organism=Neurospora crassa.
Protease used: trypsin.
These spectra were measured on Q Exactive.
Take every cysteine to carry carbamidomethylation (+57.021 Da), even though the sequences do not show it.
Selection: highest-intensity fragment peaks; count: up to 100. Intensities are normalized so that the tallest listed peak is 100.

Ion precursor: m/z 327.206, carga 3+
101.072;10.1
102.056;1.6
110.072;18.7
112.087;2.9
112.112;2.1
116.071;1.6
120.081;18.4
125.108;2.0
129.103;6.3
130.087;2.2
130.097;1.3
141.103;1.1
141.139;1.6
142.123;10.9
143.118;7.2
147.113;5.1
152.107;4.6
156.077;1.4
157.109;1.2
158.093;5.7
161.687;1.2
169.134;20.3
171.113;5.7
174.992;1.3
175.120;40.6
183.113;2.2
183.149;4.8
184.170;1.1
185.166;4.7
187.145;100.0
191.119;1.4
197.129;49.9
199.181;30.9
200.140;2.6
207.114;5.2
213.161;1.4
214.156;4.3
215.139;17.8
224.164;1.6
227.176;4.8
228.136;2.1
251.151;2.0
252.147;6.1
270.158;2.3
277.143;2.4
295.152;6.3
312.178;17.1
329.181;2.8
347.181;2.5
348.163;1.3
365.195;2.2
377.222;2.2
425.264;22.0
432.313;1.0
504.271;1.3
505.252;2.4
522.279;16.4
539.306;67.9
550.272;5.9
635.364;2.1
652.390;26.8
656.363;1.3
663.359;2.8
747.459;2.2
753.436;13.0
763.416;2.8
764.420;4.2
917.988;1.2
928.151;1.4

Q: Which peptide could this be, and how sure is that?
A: LLTLNLHR (0.99)

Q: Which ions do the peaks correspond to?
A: H immonium = 110.07, R-17 immonium = 112.09, y1-18 = 157.11, y1-17 = 158.09, y1 = 175.12, int LT-28 = 187.15, int LT-18 = 197.13, a2 = 199.18, int LN-28 = 200.14, int LT = 215.14, b2 = 227.18, int LN = 228.14, int LH = 251.15, y4^2 = 270.16, y2-17 = 295.15, y2 = 312.18, int TLN = 329.18, int NLH = 365.20, y6^2 = 377.22, y3 = 425.26, y4-17 = 522.28, y4 = 539.31, y5-17 = 635.36, y5 = 652.39, y6 = 753.44

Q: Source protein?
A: Short chain dehydrogenase/reductase family protein (NCU01399, Q7S762), residues 146 to 153.